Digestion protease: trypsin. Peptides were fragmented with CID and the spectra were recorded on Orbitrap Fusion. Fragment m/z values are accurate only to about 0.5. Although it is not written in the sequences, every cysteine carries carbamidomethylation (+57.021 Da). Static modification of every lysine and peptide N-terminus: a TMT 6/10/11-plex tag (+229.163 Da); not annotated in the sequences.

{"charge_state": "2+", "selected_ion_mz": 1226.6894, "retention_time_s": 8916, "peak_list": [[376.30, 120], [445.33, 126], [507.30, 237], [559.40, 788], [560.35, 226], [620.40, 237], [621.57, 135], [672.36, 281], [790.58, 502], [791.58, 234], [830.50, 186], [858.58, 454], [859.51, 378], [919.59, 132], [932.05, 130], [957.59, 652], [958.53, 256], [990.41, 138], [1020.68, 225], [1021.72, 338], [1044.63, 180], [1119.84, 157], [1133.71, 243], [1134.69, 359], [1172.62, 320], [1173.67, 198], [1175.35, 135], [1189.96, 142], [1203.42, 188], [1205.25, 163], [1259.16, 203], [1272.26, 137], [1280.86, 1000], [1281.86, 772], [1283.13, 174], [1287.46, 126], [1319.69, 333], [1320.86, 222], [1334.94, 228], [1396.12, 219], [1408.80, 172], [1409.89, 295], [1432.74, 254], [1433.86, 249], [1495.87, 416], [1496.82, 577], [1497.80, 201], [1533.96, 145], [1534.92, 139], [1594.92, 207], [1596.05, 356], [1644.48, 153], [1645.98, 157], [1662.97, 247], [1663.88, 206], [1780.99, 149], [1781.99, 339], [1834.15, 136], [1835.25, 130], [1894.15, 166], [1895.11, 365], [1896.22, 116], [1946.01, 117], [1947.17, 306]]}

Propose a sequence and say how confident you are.
  ITDIGEVSQFLTEGIIMK (almost certain)

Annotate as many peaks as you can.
{"y1+": 376.30, "y2+": 507.30, "b3+": 559.40, "b3+ iso1": 560.35, "y3+": 620.40, "b4+": 672.36, "y5+": 790.58, "y5+ iso1": 791.58, "a6+": 830.50, "b6+": 858.58, "y6+": 919.59, "b7+": 957.59, "b7+ iso1": 958.53, "y7+": 1020.68, "b8+": 1044.63, "y8+": 1133.71, "b9+": 1172.62, "b9+ iso1": 1173.67, "y9+": 1280.86, "y9+ iso1": 1281.86, "b10+": 1319.69, "b10+ iso1": 1320.86, "y10+": 1408.80, "b11+": 1432.74, "b11+ iso1": 1433.86, "y11+": 1495.87, "b12+": 1533.96, "b12+ iso1": 1534.92, "y12+": 1594.92, "b13-NH3+": 1645.98, "b13+": 1662.97, "b13+ iso1": 1663.88, "y14+": 1780.99, "y15+": 1894.15, "b16+": 1946.01}